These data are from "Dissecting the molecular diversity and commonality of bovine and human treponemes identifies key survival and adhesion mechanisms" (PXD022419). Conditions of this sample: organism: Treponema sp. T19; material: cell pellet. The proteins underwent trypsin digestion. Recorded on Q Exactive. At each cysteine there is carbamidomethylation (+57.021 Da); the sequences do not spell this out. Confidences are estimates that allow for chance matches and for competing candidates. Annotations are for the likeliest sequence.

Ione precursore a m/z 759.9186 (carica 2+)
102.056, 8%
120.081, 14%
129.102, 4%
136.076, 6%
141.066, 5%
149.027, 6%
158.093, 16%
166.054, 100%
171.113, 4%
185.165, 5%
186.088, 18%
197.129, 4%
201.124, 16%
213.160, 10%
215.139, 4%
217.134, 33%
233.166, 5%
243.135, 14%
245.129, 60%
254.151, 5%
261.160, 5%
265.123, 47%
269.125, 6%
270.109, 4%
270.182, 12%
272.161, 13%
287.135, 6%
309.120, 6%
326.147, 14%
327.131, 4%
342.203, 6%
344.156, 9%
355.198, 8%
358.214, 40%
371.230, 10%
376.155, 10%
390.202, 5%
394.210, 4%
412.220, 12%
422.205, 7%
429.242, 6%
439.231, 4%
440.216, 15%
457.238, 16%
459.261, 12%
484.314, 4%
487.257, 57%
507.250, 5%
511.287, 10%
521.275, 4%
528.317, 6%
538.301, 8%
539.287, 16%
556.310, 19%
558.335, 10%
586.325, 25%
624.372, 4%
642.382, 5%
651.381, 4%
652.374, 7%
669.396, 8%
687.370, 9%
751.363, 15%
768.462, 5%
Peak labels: 102.056 = immonium E | 120.081 = immonium F | 158.093 = a2 | 166.054 = y1 | 171.113 = internal GL | 185.165 = internal LV-CO | 186.088 = b2 | 197.129 = internal VP | 201.124 = y2-CH4SO | 213.160 = internal LV | 215.139 = internal LE-CO | 217.134 = internal PF-CO | 233.166 = internal FL-CO | 243.135 = internal LE | 245.129 = internal PF | 254.151 = internal TGL-H2O | 261.160 = internal FL | 265.123 = y2 | 269.125 = b3-H2O | 270.109 = b3-NH3 | 270.182 = internal GLV | 272.161 = internal TGL | 287.135 = b3 | 326.147 = b4-H2O | 327.131 = b4-NH3 | 342.203 = internal LEV | 344.156 = b4 | 358.214 = internal PFL | 371.230 = internal TGLV | 376.155 = y3-H2O | 390.202 = internal FLE | 439.231 = b5-H2O | 440.216 = b5-NH3 | 457.238 = b5 | 487.257 = internal PFLE | 507.250 = y4 | 528.317 = a6 | 538.301 = b6-H2O | 539.287 = b6-NH3 | 556.310 = b6 | 586.325 = internal PFLEV | 651.381 = b7-H2O | 652.374 = b7-NH3 | 669.396 = b7 | 687.370 = y6-CH4SO | 751.363 = y6 | 768.462 = b8
Top hit: NATGLVIVPFLEVM[+15.9949]
Confidence: near certain, 99%
Could also be: n/a
From protein: Arginine--tRNA ligase (argS, A0AA87TEW0); Location: 574-587; Observed mass: 1517.823 Da; Order not shown by the fragments: N1-A2, P9-F10, L11-E12